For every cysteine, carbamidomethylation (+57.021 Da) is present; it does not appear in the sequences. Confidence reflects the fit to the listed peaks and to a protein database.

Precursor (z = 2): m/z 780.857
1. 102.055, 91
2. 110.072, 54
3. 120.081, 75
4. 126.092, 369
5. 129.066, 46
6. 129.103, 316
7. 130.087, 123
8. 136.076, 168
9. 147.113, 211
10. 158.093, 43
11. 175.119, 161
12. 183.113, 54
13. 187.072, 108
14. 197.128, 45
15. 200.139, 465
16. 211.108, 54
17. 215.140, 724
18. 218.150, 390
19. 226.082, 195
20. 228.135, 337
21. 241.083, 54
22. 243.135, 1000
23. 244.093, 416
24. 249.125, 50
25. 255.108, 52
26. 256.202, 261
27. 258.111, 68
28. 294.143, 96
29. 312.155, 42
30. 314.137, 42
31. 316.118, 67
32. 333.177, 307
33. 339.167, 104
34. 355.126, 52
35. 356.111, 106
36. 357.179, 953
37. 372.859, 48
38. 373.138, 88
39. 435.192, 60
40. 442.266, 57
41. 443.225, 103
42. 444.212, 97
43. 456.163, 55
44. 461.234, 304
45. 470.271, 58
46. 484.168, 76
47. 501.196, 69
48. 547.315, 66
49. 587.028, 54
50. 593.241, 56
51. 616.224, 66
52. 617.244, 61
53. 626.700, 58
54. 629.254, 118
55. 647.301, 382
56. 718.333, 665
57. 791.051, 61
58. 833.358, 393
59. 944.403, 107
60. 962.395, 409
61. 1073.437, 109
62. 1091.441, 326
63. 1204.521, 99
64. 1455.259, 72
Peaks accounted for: 147.113 = y1; 218.150 = y2; 333.177 = y3; 461.234 = y4; 647.301 = y6; 718.333 = y7; 833.358 = y8; 962.395 = y9; 1091.441 = y10; 1204.521 = y11; 243.135 = b2; 357.179 = b3; 129.103 = y1-H2O; 130.087 = y1-NH3; 200.139 = y2-H2O; 443.225 = y4-H2O; 444.212 = y4-NH3; 944.403 = y9-H2O; 1073.437 = y10-H2O; 339.167 = b3-H2O; 215.140 = a2; 129.066 = AG internal; 187.072 = DA internal; 226.082 = EN-H2O internal; 228.135 = NL internal; 244.093 = EN internal; 102.055 = imm(E)
Putative IDs: {"IENLEEDAGEQDAK": 0.99}
Chemical formula: C63H101N17O29
Calculated monoisotopic mass: 1559.6951 Da
Explained intensity: 74%
Bond coverage: 11 of 13

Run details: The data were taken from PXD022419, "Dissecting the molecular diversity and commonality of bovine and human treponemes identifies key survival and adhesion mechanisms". Sample conditions: material: cell pellet. The digesting enzyme was trypsin. The spectra were recorded on Q Exactive.